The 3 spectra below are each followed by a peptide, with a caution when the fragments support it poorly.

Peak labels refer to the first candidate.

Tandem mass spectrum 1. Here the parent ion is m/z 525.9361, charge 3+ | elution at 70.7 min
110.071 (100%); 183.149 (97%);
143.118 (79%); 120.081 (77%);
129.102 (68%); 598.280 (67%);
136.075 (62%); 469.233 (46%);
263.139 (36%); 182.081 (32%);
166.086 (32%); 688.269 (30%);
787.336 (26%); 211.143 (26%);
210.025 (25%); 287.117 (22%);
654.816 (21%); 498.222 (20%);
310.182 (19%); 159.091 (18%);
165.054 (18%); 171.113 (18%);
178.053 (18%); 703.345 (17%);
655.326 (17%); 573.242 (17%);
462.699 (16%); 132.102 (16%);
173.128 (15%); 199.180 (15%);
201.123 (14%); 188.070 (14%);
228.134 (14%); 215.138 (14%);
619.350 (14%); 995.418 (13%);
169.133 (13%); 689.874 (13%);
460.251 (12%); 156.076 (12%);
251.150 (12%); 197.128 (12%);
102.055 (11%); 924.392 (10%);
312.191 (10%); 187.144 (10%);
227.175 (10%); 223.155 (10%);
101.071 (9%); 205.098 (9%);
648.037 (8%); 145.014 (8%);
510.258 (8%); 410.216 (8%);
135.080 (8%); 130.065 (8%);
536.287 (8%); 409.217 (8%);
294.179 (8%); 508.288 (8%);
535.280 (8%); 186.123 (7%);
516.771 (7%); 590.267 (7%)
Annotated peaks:
| m/z | ion |
|---|---|
| 287.117 | y2 +HM |
| 573.242 | y5 +GQT |
| 688.269 | y6 +D |
| 787.336 | y7 +V |
| 924.392 | y8 +H |
| 462.699 | y8^2 |
| 995.418 | y9 +A |
| 498.222 | y9^2 |
| 598.280 | y11^2 +TV |
| 654.816 | y12^2 +I |
| 703.345 | y13^2 +P |
| 469.233 | y13^3 |
| 171.113 | b2 +GL |
| 143.118 | a2 |
| 294.179 | internal PIT-18 |
| 312.191 | internal PIT |
| 409.217 | internal TVAH |
| 619.350 | internal PITVAH |
| 101.071 | imm Q |
| 110.071 | imm H |
Shortlist:
- GLPITVAHVDGQTHM	99%
Chemical formula: C68H110N20O21S
Mass error: -0.7 ppm
Intensity explained: 39%

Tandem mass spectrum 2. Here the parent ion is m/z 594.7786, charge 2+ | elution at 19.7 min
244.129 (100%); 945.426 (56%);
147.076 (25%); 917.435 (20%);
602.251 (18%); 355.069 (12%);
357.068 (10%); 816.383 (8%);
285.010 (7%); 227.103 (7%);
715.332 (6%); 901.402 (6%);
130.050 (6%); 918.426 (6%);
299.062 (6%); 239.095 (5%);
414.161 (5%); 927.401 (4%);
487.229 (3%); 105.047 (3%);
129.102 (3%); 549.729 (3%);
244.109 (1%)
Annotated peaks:
| m/z | ion |
|---|---|
| 147.076 | y1 +Q |
| 244.129 | y2 +P |
| 487.229 | b4 |
| 602.251 | b5 +D |
| 715.332 | b6 +I |
| 816.383 | b7 +T |
| 945.426 | b8 +E |
| 130.050 | y1-17 |
| 227.103 | y2-17 |
| 917.435 | a8 |
Shortlist:
- SRNEDITEPQ	55%
- SNREDITEPQ	40%
The peaks leave doubt about the order of one residue pair.

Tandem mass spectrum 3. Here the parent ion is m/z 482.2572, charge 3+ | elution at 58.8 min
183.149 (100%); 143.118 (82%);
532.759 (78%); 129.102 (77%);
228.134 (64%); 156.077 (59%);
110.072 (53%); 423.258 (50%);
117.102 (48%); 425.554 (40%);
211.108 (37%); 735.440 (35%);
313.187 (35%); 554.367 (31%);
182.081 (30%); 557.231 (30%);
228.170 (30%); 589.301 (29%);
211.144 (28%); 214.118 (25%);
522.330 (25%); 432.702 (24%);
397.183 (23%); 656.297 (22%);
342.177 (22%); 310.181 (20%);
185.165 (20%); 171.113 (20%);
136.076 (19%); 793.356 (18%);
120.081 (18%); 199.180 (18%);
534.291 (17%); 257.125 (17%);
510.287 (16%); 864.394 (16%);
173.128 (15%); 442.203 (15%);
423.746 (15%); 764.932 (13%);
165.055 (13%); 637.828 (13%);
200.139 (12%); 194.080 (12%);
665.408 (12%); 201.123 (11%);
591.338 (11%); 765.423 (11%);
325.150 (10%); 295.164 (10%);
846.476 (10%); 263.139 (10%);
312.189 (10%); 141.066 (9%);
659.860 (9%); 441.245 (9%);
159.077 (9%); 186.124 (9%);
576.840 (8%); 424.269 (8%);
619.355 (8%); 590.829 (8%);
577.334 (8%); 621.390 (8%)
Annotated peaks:
| m/z | ion |
|---|---|
| 156.077 | y1 +H |
| 257.125 | y2 +T |
| 442.203 | y4 +GQ |
| 557.231 | y5 +D |
| 656.297 | y6 +V |
| 793.356 | y7 +H |
| 397.183 | y7^2 |
| 864.394 | y8 +A |
| 432.702 | y8^2 |
| 532.759 | y10^2 +TV |
| 589.301 | y11^2 +I |
| 637.828 | y12^2 +P |
| 425.554 | y12^3 |
| 171.113 | b2 +GL |
| 143.118 | a2 |
| 312.189 | internal PIT |
| 619.355 | internal PITVAH |
| 110.072 | imm H |
Shortlist:
- GLPITVAHVDGQTH	99%
Chemical formula: C63H101N19O20
Mass error: +1.9 ppm
Intensity explained: 35%

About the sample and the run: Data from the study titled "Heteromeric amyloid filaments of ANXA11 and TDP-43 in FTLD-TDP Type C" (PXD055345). Sample: Homo sapiens. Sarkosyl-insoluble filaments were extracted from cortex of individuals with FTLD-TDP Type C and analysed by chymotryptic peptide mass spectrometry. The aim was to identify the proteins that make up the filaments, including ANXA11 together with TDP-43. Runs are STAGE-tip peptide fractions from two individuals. The enzyme used for digestion was chymotrypsin. MS2 spectra: HCD, acquired on Q Exactive Plus.